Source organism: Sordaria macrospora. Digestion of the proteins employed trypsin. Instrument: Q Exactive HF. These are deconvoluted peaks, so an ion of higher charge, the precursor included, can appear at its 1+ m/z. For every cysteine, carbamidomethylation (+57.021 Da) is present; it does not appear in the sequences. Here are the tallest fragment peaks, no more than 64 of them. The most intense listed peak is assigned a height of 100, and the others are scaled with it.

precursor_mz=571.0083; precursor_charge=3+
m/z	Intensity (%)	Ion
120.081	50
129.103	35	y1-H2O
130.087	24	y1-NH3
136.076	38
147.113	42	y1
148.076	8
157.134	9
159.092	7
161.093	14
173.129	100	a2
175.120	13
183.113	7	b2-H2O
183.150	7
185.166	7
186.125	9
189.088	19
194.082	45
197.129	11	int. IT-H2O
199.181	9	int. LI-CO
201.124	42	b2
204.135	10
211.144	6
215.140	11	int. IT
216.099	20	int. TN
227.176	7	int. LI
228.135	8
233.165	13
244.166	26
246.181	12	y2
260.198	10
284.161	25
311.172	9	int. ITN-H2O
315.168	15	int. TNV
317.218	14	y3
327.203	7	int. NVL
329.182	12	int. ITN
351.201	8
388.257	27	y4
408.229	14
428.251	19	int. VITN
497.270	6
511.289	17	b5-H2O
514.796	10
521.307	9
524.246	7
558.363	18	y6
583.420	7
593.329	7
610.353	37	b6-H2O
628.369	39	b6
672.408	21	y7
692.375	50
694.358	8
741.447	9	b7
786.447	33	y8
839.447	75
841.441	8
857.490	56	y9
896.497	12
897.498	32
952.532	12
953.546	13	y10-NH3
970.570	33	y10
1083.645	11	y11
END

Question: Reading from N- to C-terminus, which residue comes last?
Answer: K (lysine).

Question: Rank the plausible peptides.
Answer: TVITNVLIANNGIAAVK
Est. probability: 0.98

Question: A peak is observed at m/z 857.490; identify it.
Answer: m/z 857.490 is labelled y9, which refers to the last 9 residues (ANNGIAAVK), charge 1+.

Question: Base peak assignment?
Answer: The ion a2 gives the peak at m/z 173.129; it corresponds to the first 2 residues (TV), charge 1+, minus CO.

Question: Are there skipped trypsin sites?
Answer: No, none.

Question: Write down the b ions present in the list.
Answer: b2, b6 and b7.